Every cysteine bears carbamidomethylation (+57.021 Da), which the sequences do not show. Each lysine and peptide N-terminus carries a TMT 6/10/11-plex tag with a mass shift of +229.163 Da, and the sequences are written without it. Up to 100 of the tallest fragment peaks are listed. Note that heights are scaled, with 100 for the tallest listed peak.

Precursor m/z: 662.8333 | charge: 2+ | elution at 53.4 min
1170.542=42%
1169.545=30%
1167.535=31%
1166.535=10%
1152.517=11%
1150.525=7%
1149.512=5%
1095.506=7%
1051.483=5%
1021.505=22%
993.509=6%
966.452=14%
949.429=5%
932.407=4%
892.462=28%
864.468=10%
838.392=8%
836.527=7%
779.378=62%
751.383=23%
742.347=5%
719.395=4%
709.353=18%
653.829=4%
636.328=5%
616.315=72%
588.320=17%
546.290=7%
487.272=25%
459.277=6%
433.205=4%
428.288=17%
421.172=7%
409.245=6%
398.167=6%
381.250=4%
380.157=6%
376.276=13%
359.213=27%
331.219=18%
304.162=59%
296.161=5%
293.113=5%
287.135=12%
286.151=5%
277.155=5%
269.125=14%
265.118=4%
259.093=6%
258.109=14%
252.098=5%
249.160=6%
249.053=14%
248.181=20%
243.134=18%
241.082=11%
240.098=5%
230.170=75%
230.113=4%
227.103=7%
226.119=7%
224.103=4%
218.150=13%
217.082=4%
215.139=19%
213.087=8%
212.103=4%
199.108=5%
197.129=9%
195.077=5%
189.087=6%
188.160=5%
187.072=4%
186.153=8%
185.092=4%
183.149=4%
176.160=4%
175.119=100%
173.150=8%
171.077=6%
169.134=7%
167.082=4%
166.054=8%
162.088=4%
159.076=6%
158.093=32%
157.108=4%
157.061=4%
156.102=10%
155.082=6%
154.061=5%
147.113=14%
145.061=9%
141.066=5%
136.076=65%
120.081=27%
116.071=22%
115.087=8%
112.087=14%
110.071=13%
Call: EQEYLEER
Estimated confidence: 99%
Next best: nothing close
Molecular formula: C54[13C]4H90N13[15N]O21
Theoretical neutral mass: 1323.6510 Da
Precursor mass error: +0.8 ppm
Bonds covered: 7 of 7
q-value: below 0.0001
Taxon: Drosophila melanogaster
Annotated peaks:
- 112.087: imm(R-NH3)
- 136.076: imm(Y)
- 157.108: y1-H2O
- 158.093: y1-NH3
- 175.119: y1
- 215.139: internal LE-CO
- 230.113: internal QE-CO
- 230.170: cleaved tag
- 240.098: internal QE-H2O
- 241.082: internal EE-H2O
- 243.134: internal LE
- 249.160: internal YL-CO
- 258.109: internal QE
- 259.093: internal EE
- 265.118: internal EY-CO
- 277.155: internal YL
- 286.151: y2-H2O
- 287.135: y2-NH3
- 293.113: internal EY
- 304.162: y2
- 331.219: a1
- 359.213: b1
- 421.172: internal QEY
- 433.205: y3
- 459.277: a2
- 487.272: b2
- 546.290: y4
- 588.320: a3
- 616.315: b3
- 653.829: parent-H2O(2+)
- 709.353: y5
- 751.383: a4
- 779.378: b4
- 838.392: y6
- 864.468: a5
- 892.462: b5
- 949.429: y7-NH3
- 966.452: y7
- 993.509: a6
- 1021.505: b6

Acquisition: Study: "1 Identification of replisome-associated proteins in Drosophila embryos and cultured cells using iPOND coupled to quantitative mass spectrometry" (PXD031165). Sample organism: Drosophila melanogaster. EdU pulse (about 10 min) or thymidine chase (30 min), formaldehyde fixation, click biotinylation, streptavidin capture; trypsin digestion, TMT10plex labelling, MudPIT LC-MS/MS on Exploris 480 (embryos) or Q Exactive HF (S2 cells), Proteome Discoverer search results. Sample details: extract: iPOND streptavidin pull-down of EdU-labelled nascent chromatin; multiplexed conditions: EdU pulse and thymidine chase replicates. Protein digestion was performed with trypsin. Tandem mass spectra were obtained by HCD.